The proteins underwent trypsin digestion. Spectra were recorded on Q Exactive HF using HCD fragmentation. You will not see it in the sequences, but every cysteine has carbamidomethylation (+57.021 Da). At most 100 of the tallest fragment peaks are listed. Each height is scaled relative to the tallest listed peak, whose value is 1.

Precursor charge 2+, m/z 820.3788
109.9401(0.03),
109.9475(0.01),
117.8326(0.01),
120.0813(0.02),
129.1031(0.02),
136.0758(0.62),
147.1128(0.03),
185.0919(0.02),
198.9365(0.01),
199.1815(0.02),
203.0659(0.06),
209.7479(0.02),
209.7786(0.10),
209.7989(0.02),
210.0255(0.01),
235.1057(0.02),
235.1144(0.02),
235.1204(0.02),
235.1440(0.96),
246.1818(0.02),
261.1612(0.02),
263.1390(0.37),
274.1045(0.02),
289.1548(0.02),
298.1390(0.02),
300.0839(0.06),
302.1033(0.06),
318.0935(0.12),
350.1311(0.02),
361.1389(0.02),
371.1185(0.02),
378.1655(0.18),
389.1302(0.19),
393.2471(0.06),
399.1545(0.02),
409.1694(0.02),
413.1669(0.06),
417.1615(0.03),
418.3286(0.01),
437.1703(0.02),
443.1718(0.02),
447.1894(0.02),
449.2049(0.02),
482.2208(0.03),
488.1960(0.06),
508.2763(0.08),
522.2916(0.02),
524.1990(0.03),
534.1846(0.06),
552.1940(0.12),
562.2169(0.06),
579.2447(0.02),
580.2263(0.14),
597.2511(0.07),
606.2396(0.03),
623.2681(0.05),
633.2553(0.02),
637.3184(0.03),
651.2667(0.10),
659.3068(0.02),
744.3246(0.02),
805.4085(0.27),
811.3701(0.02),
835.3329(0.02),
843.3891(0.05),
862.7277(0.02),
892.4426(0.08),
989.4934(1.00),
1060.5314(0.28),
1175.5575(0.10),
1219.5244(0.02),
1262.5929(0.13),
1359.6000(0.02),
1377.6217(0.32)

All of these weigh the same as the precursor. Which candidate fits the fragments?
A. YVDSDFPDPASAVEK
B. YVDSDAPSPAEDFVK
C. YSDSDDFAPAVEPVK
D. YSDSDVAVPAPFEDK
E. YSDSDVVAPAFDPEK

B; YVDSDAPSPAEDFVK.

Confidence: 99%
Marked peaks: {"imm(F)": 120.0813, "y1-H2O": 129.1031, "imm(Y)": 136.0758, "y1": 147.1128, "PS internal": 185.0919, "DS internal": 203.0659, "a2": 235.1440, "y2": 246.1818, "b2": 263.1390, "SDA internal": 274.1045, "PAE internal": 298.1390, "DSD-H2O internal": 300.0839, "DSD internal": 318.0935, "b3": 378.1655, "DSDA internal": 389.1302, "y3": 393.2471, "PAED internal": 413.1669, "VDSD internal": 417.1615, "b4-H2O": 447.1894, "PSPAE internal": 482.2208, "y4": 508.2763, "b5-H2O": 562.2169, "b5": 580.2263, "PSPAED internal": 597.2511, "a6": 623.2681, "b6-H2O": 633.2553, "y5": 637.3184, "b6": 651.2667, "PAEDFV internal": 659.3068, "y7": 805.4085, "prec-H2O²⁺": 811.3701, "y8": 892.4426, "y9": 989.4934, "y10": 1060.5314, "y11": 1175.5575, "y12": 1262.5929, "y13-H2O": 1359.6000, "y13": 1377.6217}